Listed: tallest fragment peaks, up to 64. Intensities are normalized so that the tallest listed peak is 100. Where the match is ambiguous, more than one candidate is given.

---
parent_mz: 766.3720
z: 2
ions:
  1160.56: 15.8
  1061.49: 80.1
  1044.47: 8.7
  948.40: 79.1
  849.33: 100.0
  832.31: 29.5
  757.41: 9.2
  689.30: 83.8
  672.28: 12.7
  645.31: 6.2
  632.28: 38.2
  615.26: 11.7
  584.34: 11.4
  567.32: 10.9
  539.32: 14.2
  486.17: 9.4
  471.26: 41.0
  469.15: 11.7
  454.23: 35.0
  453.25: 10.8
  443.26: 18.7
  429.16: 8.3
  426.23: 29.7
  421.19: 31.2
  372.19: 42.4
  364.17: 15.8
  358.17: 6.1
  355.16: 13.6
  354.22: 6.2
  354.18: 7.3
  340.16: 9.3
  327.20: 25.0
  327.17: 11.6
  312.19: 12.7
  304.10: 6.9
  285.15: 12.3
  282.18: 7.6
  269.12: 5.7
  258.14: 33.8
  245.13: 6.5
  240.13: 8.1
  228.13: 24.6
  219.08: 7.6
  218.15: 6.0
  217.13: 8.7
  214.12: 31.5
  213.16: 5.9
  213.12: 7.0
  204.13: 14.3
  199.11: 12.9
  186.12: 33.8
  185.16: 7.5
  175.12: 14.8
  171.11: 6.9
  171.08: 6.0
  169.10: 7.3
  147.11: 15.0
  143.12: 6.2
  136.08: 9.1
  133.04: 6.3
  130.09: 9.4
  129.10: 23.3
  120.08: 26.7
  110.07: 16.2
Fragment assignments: 147.11 y1; 204.13 y2; 364.17 y3; 421.19 y4; 632.28 y6; 689.30 y7; 849.33 y8; 948.40 y9; 1061.49 y10; 1160.56 y11; 258.14 b3; 372.19 b4; 471.26 b5; 584.34 b6; 129.10 y1-18; 130.09 y1-17; 186.12 y2-18; 615.26 y6-17; 672.28 y7-17; 832.31 y8-17; 1044.47 y10-17; 240.13 b3-18; 354.18 b4-18; 355.16 b4-17; 453.25 b5-18; 454.23 b5-17; 567.32 b6-17; 443.26 a5; 143.12 internal GI-28; 171.11 internal GI; 185.16 internal VL-28; 213.16 internal VL; 214.12 internal NV; 228.13 internal IN; 269.12 internal GPN; 285.15 internal GIN; 327.20 internal INV; 429.16 internal C[Carbamidomethyl]GPN; 486.17 internal PNGC[Carbamidomethyl]G; 133.04 imm(C(cam))
Hits:
  SGINVLVC[Carbamidomethyl]GPNGC[Carbamidomethyl]GK (almost certain, 99%)
Chemical formula: C62H106N20O21S2
Calculated monoisotopic mass: 1530.7283 Da
Precursor error: +0.8 ppm
Share of listed intensity explained: 79%
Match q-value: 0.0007
Neutral mass: 1530.729 Da

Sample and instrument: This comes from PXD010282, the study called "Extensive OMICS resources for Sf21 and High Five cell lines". The study covers Spodoptera frugiperda and Trichoplusia ni. Sample conditions: strain: Sf21; material: cells; extract: tryptic peptides, high pH reversed-phase prefractionated; method: MaxQuant Andromeda peak list, HCD FTMS. Digestion of the proteins employed trypsin. Fragments with a clear isotope pattern were recalculated as singly charged ions.